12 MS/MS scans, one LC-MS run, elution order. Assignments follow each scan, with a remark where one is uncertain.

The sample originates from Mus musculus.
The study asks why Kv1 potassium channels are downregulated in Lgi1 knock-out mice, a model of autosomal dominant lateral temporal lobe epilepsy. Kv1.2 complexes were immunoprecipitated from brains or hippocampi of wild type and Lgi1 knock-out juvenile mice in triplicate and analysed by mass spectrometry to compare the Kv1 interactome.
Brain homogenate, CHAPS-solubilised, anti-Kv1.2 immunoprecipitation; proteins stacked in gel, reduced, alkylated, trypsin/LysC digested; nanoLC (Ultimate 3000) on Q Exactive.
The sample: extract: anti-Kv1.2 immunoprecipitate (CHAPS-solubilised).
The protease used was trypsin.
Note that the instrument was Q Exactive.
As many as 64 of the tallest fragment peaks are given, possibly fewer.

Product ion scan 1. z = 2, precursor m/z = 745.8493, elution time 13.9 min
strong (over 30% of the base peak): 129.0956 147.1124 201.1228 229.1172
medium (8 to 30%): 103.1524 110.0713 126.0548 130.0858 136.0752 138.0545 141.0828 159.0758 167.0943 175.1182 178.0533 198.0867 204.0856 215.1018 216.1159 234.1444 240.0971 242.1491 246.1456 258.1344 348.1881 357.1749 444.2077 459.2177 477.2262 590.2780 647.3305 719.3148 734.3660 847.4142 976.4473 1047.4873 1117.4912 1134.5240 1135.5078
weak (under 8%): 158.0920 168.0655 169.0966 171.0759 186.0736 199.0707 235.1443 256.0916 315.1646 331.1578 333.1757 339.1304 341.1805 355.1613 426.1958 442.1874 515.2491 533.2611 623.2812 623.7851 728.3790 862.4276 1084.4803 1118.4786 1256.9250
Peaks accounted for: 147.1124 y1+, 333.1757 y2+, 590.2780 y4+, 719.3148 y5+, 847.4142 y6+, 976.4473 y7+, 1047.4873 y8+, 1134.5240 y9+, 229.1172 b2+, 357.1749 b3+, 444.2077 b4+, 515.2491 b5+, 130.0858 y1-NH3+, 315.1646 y2-H2O+, 1117.4912 y9-NH3+, 623.2812 y10-NH3++, 426.1958 b4-H2O+, 201.1228 a2+, 623.7851 y10-NH3++ isotope
Peptide: DLQSAEKEEQE(cam)K (75%); something unlisted (25%)
Measured neutral mass: 1489.684 Da

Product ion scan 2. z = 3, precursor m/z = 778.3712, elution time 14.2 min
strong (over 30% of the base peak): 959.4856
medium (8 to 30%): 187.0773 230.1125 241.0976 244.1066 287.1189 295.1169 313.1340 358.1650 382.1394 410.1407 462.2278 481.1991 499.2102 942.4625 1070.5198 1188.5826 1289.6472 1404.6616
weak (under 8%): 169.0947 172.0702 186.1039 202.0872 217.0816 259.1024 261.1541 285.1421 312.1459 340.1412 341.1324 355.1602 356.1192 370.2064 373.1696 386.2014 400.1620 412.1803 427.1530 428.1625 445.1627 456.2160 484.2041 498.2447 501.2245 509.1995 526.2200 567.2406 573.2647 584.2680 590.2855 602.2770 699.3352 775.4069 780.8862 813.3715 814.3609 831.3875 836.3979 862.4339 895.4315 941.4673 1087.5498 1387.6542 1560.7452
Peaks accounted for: 261.1541 y2+, 462.2278 y4+, 590.2855 y5+, 775.4069 y6+, 862.4339 y7+, 959.4856 y8+, 1087.5498 y9+, 1188.5826 y10+, 1289.6472 y11+, 1404.6616 y12+, 1560.7452 y14+, 780.8862 y14++, 895.4315 y16++, 445.1627 b5+, 358.1650 y3-NH3+, 573.2647 y5-NH3+, 941.4673 y8-H2O+, 942.4625 y8-NH3+, 1070.5198 y9-NH3+, 1387.6542 y12-NH3+, 836.3979 y15-NH3++, 427.1530 b5-H2O+, 526.2200 b6-H2O+, 172.0702 int GN, 217.0816 int DT, 230.1125 int TQ, 259.1024 int GNS, 370.2064 int PSK(cam), 373.1696 int GVDT, 386.2014 int VTQG, 699.3352 int PSK(cam)QSN
Peptide: ADGNSVTQGVDTTQPSK(cam)QSNNK (90%)
PTMs: carbamidomethylation on K17
Precursor mass error: +1.1 ppm
Measured neutral mass: 2332.092 Da
Residues the ladder does not order: A1-S5, T7-Q8, G9-V10, S19-N20, N21-K22

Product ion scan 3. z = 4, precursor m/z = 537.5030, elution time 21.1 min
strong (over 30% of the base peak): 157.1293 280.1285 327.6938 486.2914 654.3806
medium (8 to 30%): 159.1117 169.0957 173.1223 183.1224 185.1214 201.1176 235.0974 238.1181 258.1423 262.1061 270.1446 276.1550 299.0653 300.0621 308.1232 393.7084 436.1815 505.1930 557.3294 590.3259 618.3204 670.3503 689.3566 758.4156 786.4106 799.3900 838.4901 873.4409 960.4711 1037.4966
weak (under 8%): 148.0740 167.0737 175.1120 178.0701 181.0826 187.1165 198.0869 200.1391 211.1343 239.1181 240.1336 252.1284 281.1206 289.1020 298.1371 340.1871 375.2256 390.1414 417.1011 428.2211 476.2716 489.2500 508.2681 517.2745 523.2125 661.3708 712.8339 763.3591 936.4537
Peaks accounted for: 276.1550 y2+, 375.2256 y3+, 476.2716 y4+, 670.3503 y6+, 799.3900 y7+, 936.4537 y8+, 1037.4966 y9+, 712.8339 y12++, 763.3591 y13++, 308.1232 b2+, 436.1815 b3+, 523.2125 b4+, 258.1423 y2-H2O+, 280.1285 a2+
Peptide: (cam)-SYQSVTC(cam)QVTHEGHTVEK (70%); something unlisted (30%)
Measured neutral mass: 2145.983 Da

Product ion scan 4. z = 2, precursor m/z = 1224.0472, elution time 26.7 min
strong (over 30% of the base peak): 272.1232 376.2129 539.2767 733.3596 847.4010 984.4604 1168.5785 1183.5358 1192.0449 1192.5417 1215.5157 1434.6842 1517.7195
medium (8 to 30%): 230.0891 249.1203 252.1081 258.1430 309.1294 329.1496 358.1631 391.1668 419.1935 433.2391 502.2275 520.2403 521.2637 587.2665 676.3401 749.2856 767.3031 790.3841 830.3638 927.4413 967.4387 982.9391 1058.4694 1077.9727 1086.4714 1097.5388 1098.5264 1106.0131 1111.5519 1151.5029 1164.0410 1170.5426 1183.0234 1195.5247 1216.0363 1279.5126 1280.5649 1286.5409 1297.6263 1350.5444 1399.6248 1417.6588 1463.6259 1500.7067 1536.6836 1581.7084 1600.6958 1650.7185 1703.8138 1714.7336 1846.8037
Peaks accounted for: 376.2129 y3+, 539.2767 y4+, 733.3596 y5+, 847.4010 y6+, 984.4604 y7+, 1097.5388 y8+, 1168.5785 y9+, 1297.6263 y10+, 1434.6842 y11+, 1581.7084 y12+, 1195.5247 y19++, 272.1232 b3+, 419.1935 b4+, 520.2403 b5+, 767.3031 b7+, 1279.5126 b11+, 1350.5444 b12+, 1463.6259 b13+, 1600.6958 b14+, 1714.7336 b15+, 258.1430 y2-NH3+, 521.2637 y4-H2O+, 830.3638 y6-NH3+, 967.4387 y7-NH3+, 1417.6588 y11-NH3+, 1517.7195 y12-CH4SO+, 1703.8138 y14-CH4SO+, 502.2275 b5-H2O+, 749.2856 b7-H2O+, 1086.4714 b10-CH4SO+, 1286.5409 b12-CH4SO+, 1399.6248 b13-CH4SO+, 1536.6836 b14-CH4SO+, 1650.7185 b15-CH4SO+, 1077.9727 b18-H2O++, 1192.0449 p-CH4SO++, 1215.5157 p-NH3++, 249.1203 int FT, 252.1081 int HN, 309.1294 int NH(cam), 1192.5417 p-CH4SO++ isotope
Peptide: GDVFTC(cam)SVM(ox)HEALHNH(cam)YTQK (65%); GDVFTC(cam)SVM(ox)HEALH(cam)NHYTQK (10%); something unlisted (25%)
The site of the modification is ambiguous.
Measured neutral mass: 2446.080 Da

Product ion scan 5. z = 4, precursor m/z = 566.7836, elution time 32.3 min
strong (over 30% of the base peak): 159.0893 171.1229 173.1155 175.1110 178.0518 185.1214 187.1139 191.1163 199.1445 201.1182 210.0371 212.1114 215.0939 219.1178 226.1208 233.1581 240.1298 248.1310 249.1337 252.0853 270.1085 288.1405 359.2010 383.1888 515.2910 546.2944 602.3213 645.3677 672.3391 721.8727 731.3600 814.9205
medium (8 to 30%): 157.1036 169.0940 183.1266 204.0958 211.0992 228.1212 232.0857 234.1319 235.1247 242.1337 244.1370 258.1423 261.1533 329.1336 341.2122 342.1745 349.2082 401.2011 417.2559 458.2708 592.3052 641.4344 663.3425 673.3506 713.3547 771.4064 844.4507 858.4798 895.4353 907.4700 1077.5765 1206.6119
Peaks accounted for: 349.2082 y3+, 907.4700 y7+, 1077.5765 y9+, 1206.6119 y10+, 672.3391 y11++, 721.8727 y12++, 771.4064 y13++, 814.9205 y14++, 258.1423 b3+, 663.3425 y11-H2O++, 713.3547 y12-NH3++, 240.1298 b3-H2O+
Peptide: GSLFAC(cam)SVVHEGLHNH(cam)LTTK (20%); GSLFAC(cam)SVVHEGLH(cam)NHLTTK (20%); something unlisted (60%)
The site of the modification is ambiguous.
Measured neutral mass: 2263.105 Da

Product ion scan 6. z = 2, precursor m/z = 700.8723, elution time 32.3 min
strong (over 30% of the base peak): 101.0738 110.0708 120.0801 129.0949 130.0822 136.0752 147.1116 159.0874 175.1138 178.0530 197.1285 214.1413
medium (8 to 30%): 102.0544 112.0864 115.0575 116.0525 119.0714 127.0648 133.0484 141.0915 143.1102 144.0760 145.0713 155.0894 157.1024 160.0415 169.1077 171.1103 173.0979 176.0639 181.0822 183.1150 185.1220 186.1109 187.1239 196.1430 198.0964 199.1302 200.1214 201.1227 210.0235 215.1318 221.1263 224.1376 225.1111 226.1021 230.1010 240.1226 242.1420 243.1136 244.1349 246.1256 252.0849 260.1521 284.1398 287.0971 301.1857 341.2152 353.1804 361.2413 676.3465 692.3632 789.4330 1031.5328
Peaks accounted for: 147.1116 y1+, 361.2413 y3+, 676.3465 y5+, 789.4330 y6+, 1031.5328 y8+, 224.1376 b2-H2O+, 353.1804 b3-NH3+, 692.3632 p-NH3++, 102.0544 immonium E
Peptide: QIQNQLEE(cam)TLK (20%); QIQNQLE(cam)ETLK (20%); something unlisted (60%)
The site of the modification is ambiguous.
Measured neutral mass: 1399.730 Da

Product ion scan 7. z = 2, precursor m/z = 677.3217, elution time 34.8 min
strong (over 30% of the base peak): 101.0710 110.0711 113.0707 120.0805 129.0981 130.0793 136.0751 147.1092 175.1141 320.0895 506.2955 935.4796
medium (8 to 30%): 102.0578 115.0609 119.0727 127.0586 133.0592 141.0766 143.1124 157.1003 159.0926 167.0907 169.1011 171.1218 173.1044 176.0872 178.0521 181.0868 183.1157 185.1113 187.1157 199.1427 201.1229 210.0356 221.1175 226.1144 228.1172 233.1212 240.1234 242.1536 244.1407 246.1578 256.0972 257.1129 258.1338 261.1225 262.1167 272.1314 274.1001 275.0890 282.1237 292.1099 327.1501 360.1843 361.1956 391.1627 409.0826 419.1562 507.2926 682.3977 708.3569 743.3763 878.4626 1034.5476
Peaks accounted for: 506.2955 y4+, 708.3569 y6+, 878.4626 y8+, 935.4796 y9+, 1034.5476 y10+, 320.0895 b2+, 419.1562 b3+, 391.1627 a3+, 136.0751 immonium Y
Peptide: M(ox)D(cam)VGGLSDPYVK (20%); (cam)-M(ox)DVGGLSDPYVK (20%); something unlisted (60%)
The site of the modification is ambiguous.
Measured neutral mass: 1352.629 Da

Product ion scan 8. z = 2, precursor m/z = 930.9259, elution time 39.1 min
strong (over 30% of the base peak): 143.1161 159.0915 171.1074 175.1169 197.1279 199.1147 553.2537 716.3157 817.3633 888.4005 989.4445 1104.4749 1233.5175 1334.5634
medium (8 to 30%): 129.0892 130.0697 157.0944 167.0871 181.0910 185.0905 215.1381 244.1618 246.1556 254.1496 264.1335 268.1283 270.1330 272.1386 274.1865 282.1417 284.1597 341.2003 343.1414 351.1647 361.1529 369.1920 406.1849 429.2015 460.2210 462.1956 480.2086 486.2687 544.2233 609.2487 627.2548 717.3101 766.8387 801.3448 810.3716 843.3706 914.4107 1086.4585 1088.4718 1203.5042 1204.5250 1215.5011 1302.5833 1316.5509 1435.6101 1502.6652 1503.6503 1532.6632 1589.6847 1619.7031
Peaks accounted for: 175.1169 y1+, 274.1865 y2+, 486.2687 y4+, 716.3157 y6+, 1088.4718 y9+, 1203.5042 y10+, 1302.5833 y11+, 361.1529 b3+, 460.2210 b4+, 343.1414 b3-H2O+
Peptide: VTC(cam)VVVDVSE(cam)DDPDVR (35%); something unlisted (65%)
Measured neutral mass: 1859.837 Da

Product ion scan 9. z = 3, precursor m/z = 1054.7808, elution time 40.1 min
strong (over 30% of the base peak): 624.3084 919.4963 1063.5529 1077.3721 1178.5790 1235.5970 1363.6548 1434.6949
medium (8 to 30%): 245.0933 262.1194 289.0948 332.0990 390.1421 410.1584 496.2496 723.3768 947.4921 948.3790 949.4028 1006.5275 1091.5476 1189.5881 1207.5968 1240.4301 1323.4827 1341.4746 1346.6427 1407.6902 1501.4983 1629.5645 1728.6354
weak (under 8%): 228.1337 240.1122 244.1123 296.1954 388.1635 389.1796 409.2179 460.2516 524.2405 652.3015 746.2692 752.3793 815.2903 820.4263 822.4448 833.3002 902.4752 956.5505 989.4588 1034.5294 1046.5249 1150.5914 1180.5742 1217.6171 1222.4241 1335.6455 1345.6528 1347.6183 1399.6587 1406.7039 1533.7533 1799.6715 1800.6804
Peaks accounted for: 409.2179 y3+, 496.2496 y4+, 624.3084 y5+, 723.3768 y6+, 822.4448 y7+, 919.4963 y8+, 460.2516 y8++, 1006.5275 y9+, 1063.5529 y10+, 1178.5790 y11+, 1235.5970 y12+, 1363.6548 y13+, 1434.6949 y14+, 1533.7533 y15+, 833.3002 b7+, 1077.3721 b9+, 1240.4301 b10+, 1341.4746 b11+, 1501.4983 b12+, 1629.5645 b13+, 815.2903 b13++, 1728.6354 b14+, 1799.6715 b15+, 240.1122 y4-NH3++, 902.4752 y8-NH3+, 1046.5249 y10-NH3+, 1345.6528 y13-H2O+, 1222.4241 b10-H2O+, 1323.4827 b11-H2O+, 228.1337 int QV, 289.0948 int C(cam)Q, 296.1954 int PVV, 388.1635 int C(cam)QV, 390.1421 int TC(cam)Q, 1800.6804 b15+ isotope
Peptide: SDEYNSHDEYTC(cam)QVAQGS(fo)GSPVVQSFSR (85%); something unlisted (15%)
PTMs: carbamidomethylation on C12 and formylation on S18
Precursor mass error: -2.0 ppm
Measured neutral mass: 3161.321 Da
Residues the ladder does not order: S1-H7, D8-E9, F26-R28

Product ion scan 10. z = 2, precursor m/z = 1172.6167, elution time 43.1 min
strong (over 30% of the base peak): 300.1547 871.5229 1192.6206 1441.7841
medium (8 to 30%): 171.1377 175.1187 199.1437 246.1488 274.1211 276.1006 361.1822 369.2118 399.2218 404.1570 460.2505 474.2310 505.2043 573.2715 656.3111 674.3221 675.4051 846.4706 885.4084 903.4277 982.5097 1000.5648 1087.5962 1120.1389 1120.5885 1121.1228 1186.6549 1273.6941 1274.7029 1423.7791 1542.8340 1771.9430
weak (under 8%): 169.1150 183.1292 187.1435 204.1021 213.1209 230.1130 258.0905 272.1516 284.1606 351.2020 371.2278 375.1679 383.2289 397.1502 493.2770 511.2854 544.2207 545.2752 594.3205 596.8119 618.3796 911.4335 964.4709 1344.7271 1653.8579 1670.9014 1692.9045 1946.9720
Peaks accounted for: none made
Peptide: none found
Measured neutral mass: 2343.219 Da

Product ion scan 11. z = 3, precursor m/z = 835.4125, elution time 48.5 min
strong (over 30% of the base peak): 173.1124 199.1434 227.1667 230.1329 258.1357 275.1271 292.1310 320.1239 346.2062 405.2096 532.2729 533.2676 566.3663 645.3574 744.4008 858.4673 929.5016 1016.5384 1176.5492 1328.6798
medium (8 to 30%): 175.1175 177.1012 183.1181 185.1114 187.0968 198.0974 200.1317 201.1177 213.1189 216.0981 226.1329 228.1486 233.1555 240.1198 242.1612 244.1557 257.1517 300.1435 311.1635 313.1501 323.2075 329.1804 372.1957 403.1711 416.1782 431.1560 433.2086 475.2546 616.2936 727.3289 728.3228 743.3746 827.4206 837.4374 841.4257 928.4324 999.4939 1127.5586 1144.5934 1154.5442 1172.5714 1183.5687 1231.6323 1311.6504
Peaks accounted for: 346.2062 y3+, 475.2546 y4+, 532.2729 y5+, 645.3574 y6+, 858.4673 y8+, 929.5016 y9+, 1016.5384 y10+, 1144.5934 y11+, 1231.6323 y12+, 1328.6798 y13+, 1176.5492 b10+, 329.1804 y3-NH3+, 1127.5586 y11-NH3+, 1311.6504 y13-NH3+, 743.3746 b7-NH3+, 313.1501 int PSQ
Peptide: NGFIQSLK(cm)DDPSQSANVLGEAQK (35%); something unlisted (65%)
Measured neutral mass: 2503.216 Da

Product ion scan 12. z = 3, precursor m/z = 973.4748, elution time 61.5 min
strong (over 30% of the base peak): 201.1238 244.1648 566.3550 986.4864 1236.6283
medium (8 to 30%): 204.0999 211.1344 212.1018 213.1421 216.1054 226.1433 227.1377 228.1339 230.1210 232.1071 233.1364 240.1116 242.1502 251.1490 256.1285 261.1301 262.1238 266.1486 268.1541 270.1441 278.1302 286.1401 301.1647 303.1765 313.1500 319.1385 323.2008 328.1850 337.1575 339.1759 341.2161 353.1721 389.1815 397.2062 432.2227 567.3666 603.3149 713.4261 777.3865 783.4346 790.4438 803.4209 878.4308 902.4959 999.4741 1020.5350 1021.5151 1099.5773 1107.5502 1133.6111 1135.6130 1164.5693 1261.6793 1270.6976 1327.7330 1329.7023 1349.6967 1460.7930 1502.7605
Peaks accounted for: 303.1765 y2+, 432.2227 y3+, 986.4864 y8+, 1099.5773 y9+, 1236.6283 y10+, 319.1385 b2+
Peptide: (cam)-FNKEQQNAFYEILHLPNLTEEQR (30%); something unlisted (70%)
Measured neutral mass: 2917.403 Da